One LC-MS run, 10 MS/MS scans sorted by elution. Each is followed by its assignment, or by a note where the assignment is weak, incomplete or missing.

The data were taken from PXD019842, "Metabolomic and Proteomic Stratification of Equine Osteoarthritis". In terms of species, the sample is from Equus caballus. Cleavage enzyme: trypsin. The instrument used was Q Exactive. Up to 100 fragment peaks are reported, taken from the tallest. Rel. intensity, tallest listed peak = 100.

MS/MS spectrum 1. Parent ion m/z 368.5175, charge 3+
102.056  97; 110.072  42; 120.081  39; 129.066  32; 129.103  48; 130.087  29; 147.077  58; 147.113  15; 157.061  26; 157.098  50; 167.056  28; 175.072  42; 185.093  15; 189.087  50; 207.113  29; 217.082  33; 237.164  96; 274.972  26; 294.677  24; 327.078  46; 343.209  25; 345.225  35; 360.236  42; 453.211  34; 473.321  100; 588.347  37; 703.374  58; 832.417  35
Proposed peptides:
  PSSEDDIRGK | confident
Mods: none
Intensity explained: 74%
Bond coverage: 7 of 9
Protein's organism: Equus caballus
Neutral mass: 1102.531 Da
Residues the ladder does not order: P1-S2, R8-G9
Peak annotations: 102.056 is immonium E, 129.103 is y1-H2O, 130.087 is y1-NH3, 147.077 is int. SS-CO, 147.113 is y1, 157.061 is int. SS-H2O, 157.098 is a2, 175.072 is int. SS, 185.093 is b2, 189.087 is int. SE-CO, 217.082 is int. SE, 237.164 is y4++, 294.677 is y5++, 343.209 is y3-NH3, 360.236 is y3, 473.321 is y4, 588.347 is y5, 703.374 is y6, 832.417 is y7

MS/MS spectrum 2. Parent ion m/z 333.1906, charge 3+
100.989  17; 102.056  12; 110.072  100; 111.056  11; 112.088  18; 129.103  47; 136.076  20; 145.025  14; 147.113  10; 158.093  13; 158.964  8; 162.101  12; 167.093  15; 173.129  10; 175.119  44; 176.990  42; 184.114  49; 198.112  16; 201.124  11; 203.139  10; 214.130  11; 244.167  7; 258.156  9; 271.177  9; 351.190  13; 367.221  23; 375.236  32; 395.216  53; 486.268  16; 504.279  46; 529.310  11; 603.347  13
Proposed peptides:
  RTHVESLR | confident
Mods: none
Intensity explained: 59%
Bond coverage: 5 of 7
Protein's organism: Equus caballus
Neutral mass: 996.550 Da
Cleavage: one end was not made by the enzyme
Residues the ladder does not order: R1-T2, S6-L7
Peak annotations: 102.056 is immonium E, 110.072 is immonium H, 112.088 is immonium R-NH3, 158.093 is y1-NH3, 173.129 is int. SL-CO, 175.119 is y1, 198.112 is b3++, 201.124 is int. SL, 258.156 is b2, 271.177 is y2-NH3, 367.221 is a3, 375.236 is y3, 395.216 is b3, 486.268 is y4-H2O, 504.279 is y4, 603.347 is y5

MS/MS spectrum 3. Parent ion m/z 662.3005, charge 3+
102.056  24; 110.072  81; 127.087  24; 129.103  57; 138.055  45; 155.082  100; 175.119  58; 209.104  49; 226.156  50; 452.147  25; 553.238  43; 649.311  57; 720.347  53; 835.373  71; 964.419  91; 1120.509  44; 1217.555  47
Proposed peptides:
  HASQEQSPGVEDANC(+57.02)VTR | confident
Mods: carbamidomethylation on C15
Intensity explained: 81%
Bond coverage: 9 of 17
Protein's organism: Equus caballus
Neutral mass: 1983.880 Da
Cleavage: one end was not made by the enzyme
Residues the ladder does not order: H1-A2, S3-E5, Q6-S7, G9-V10, N14-T17
Peak annotations: 102.056 is immonium E, 110.072 is immonium H, 127.087 is int. PG-CO, 155.082 is int. PG, 175.119 is y1, 209.104 is b2, 553.238 is b5, 649.311 is y5, 720.347 is y6, 835.373 is y7, 964.419 is y8, 1120.509 is y10, 1217.555 is y11

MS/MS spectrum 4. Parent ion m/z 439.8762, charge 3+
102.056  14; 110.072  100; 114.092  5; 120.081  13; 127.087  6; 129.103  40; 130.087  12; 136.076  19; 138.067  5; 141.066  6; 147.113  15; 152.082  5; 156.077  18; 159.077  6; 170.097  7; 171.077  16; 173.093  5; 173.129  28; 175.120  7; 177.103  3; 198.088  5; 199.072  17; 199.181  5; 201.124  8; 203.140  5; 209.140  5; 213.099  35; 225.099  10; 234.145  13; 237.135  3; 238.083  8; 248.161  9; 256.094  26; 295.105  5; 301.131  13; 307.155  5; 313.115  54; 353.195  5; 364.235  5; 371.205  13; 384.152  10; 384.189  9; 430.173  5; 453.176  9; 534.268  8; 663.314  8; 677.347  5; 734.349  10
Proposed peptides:
  (+26.02)-DGGGASLAEYHSK | probable
Mods: an acetaldehyde adduct on the N-terminus
Intensity explained: 75%
Bond coverage: 10 of 12
Protein's organism: Equus caballus
Neutral mass: 1316.607 Da
Residues the ladder does not order: D1-G2, S6-L7
Peak annotations: 102.056 is immonium E, 110.072 is immonium H, 129.103 is y1-H2O, 130.087 is y1-NH3, 136.076 is immonium Y, 141.066 is int. AS-H2O, 147.113 is y1, 159.077 is int. AS, 171.077 is a2, 173.129 is int. SL-CO, 177.103 is y3-H2O++, 199.072 is b2, 201.124 is int. SL, 225.099 is int. HS, 234.145 is y2, 238.083 is b3-H2O, 256.094 is b3, 295.105 is b4-H2O, 301.131 is int. YH, 313.115 is b4, 353.195 is y3-H2O, 371.205 is y3, 384.152 is b5, 430.173 is int. EYH, 453.176 is b6-H2O, 534.268 is y4, 663.314 is y5, 734.349 is y6

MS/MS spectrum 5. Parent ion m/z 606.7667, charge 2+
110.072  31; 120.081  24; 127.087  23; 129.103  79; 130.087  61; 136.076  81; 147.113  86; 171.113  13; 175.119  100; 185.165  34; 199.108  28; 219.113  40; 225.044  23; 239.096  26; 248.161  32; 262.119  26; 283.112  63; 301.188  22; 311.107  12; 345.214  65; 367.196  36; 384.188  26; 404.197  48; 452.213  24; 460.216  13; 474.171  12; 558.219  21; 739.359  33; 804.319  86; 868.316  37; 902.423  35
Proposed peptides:
  M(+15.99)YYSAVDPTK, carrying a sodium ion in place of a proton (+21.982 Da) at an undetermined site | probable
Protein's organism: Equus caballus
Neutral mass: 1211.519 Da
Peak annotations: 129.103 is y1-H2O, 130.087 is y1-NH3, 136.076 is immonium Y, 147.113 is y1, 171.113 is int. AV, 199.108 is int. PT, 248.161 is y2, 283.112 is a2, 311.107 is b2, 345.214 is y3, 474.171 is b3, 739.359 is y7, 804.319 is b7-CH4SO, 868.316 is b7, 902.423 is y8

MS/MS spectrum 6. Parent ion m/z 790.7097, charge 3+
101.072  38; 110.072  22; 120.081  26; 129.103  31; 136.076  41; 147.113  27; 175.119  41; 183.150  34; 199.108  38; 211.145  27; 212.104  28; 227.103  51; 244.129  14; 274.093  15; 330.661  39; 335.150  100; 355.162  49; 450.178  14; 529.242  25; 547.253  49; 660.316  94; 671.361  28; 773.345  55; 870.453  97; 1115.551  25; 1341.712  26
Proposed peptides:
  TPNYAPEPEQQSGTPLPIDC(+57.02)R | probable
Mods: carbamidomethylation on C20
Intensity explained: 82%
Bond coverage: 9 of 20
Protein's organism: Equus caballus
Neutral mass: 2369.107 Da
Cleavage: one end was not made by the enzyme
Residues the ladder does not order: T1-P2, N3-A5, P6-E7, P8-Q11, S12-T14, P15-L16, P17-I18
Peak annotations: 101.072 is immonium Q, 136.076 is immonium Y, 175.119 is y1, 183.150 is int. PL-CO, 199.108 is b2, 211.145 is int. PL, 212.104 is int. PN, 227.103 is int. PE, 330.661 is y5++, 335.150 is y2, 355.162 is int. PEQ, 450.178 is y3, 529.242 is b5-H2O, 547.253 is b5, 660.316 is y5, 773.345 is b7, 870.453 is y7, 1115.551 is y10

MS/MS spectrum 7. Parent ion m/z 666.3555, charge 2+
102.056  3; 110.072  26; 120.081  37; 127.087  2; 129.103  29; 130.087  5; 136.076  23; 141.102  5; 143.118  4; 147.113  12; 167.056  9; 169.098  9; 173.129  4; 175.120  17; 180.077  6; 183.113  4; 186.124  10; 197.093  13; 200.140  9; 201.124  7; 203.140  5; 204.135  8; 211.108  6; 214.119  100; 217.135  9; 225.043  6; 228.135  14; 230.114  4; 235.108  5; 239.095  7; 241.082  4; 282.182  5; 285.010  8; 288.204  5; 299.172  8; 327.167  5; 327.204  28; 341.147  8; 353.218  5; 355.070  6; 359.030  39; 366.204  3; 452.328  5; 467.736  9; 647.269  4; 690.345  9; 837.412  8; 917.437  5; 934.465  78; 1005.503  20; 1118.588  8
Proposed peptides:
  VNLAPFSE(+57.02)ELR | possible
  VNLAPFSEE(+57.02)LR | unlikely
Localization is not certain.
Neutral mass: 1330.696 Da
Peak annotations, assuming the first: 102.056 is immonium E, 120.081 is immonium F, 141.102 is int. AP-CO, 169.098 is int. AP, 175.120 is y1, 186.124 is a2, 197.093 is b2-NH3, 200.140 is int. NL-CO, 214.119 is b2, 228.135 is int. NL, 235.108 is int. FS, 282.182 is int. LAP, 288.204 is y2, 299.172 is int. NLA, 327.204 is b3, 467.736 is y7++, 647.269 is int. PFSE(+57.02)E, 690.345 is y5, 837.412 is y6, 917.437 is y7-NH3, 934.465 is y7, 1005.503 is y8, 1118.588 is y9

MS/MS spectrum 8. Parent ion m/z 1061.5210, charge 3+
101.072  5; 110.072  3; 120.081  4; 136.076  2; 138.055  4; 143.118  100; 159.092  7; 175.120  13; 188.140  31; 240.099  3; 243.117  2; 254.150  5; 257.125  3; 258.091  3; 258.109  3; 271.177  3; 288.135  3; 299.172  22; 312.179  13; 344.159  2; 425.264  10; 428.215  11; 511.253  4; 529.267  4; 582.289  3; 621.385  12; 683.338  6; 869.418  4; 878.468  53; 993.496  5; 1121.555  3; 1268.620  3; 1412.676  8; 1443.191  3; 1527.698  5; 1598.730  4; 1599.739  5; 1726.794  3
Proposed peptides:
  (+57.02)-LQETATWLLSQQQADGSFQDPC(+57.02)PVIHR | likely
Neutral mass: 3181.541 Da
Peak annotations: 101.072 is immonium Q, 110.072 is immonium H, 120.081 is immonium F, 143.118 is a1, 159.092 is immonium W, 175.120 is y1, 240.099 is int. QE-H2O, 257.125 is int. QQ, 258.091 is int. PC(+57.02), 258.109 is int. QE, 271.177 is a2, 288.135 is int. TW, 299.172 is b2, 312.179 is y2, 344.159 is int. SQQ, 425.264 is y3, 428.215 is b3, 511.253 is b4-H2O, 529.267 is b4, 582.289 is b5-H2O, 621.385 is y5, 683.338 is b6-H2O, 869.418 is b7-H2O, 878.468 is y7, 993.496 is y8, 1121.555 is y9, 1268.620 is y10, 1412.676 is y12, 1527.698 is y13, 1598.730 is y14, 1599.739 is y14 13C, 1726.794 is y15

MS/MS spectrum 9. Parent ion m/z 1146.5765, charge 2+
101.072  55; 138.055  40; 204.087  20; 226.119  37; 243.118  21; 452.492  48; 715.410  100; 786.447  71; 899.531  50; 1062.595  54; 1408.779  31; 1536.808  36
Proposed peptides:
  LPQGC(+57.02)AEQ(+0.98)TMLYLAPTLAASR | probable
Mods: carbamidomethylation on C5 and deamidation on Q8
Intensity explained: 72%
Bond coverage: 5 of 20
Protein's organism: Equus caballus
Neutral mass: 2291.138 Da
Residues the ladder does not order: L1-E7, Q8-L11, P15-R21
Peak annotations: 101.072 is immonium Q, 226.119 is int. PQ, 715.410 is y7, 786.447 is y8, 899.531 is y9, 1062.595 is y10, 1536.808 is y14

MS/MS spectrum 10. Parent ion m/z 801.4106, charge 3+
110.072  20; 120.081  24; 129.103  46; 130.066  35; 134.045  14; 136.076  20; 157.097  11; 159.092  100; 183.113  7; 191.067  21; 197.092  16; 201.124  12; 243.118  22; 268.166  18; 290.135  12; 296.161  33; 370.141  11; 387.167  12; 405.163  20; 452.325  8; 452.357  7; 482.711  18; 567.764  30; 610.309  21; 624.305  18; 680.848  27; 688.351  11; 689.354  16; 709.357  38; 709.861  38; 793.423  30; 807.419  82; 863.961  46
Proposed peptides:
  ERGPEEEHLGILGPVIWAEVGD | probable
Mods: none
Intensity explained: 65%
Bond coverage: 10 of 21
Protein's organism: Equus caballus
Neutral mass: 2401.210 Da
Cleavage: one end was not made by the enzyme
Residues the ladder does not order: E1-H8, L9-G10, P14-V15, W17-E19
Peak annotations: 110.072 is immonium H, 129.103 is int. VG-CO, 134.045 is y1, 157.097 is int. VG, 159.092 is immonium W, 191.067 is y2, 268.166 is int. LGP, 290.135 is y3, 387.167 is int. WAE, 482.711 is b8++, 567.764 is b10++, 624.305 is b11++, 680.848 is b12++, 709.357 is b13++, 709.861 is b13++ 13C, 807.419 is b15++, 863.961 is b16++